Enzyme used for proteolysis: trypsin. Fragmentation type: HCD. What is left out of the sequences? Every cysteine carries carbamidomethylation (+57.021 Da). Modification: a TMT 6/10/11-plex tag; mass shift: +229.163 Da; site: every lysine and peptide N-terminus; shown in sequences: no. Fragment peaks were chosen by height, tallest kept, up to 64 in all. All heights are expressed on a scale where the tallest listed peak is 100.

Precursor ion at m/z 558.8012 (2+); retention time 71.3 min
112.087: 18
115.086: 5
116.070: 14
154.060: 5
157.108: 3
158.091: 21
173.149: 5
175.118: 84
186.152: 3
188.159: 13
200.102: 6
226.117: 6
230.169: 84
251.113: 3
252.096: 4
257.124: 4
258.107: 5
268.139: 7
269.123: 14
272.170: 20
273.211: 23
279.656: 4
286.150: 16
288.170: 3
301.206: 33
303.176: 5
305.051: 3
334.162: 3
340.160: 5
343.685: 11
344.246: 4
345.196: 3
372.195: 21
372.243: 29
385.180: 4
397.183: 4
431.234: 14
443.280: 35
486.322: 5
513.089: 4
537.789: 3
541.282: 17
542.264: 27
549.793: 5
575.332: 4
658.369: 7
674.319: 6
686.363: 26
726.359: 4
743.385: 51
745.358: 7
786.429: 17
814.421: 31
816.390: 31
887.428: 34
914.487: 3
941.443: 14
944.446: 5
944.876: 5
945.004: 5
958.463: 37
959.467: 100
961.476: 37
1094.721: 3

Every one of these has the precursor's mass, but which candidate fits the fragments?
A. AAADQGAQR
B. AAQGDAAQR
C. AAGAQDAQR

(A)

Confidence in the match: firm, 99%
Fragment annotation: 112.087 R-17 immonium | 157.108 y1-18 | 158.091 y1-17 | 175.118 y1 | 200.102 internal AQ | 230.169 tag ion | 257.124 internal QGA | 258.107 internal AAD | 273.211 a1 | 286.150 y2-17 | 301.206 b1 | 303.176 y2 | 344.246 a2 | 372.243 b2 | 385.180 internal QGAQ | 431.234 y4 | 443.280 b3 | 542.264 y5-17 | 549.793 p-18^2 | 658.369 a5 | 674.319 y6 | 686.363 b5 | 726.359 b6-17 | 743.385 b6 | 745.358 y7 | 786.429 a7 | 814.421 b7 | 816.390 y8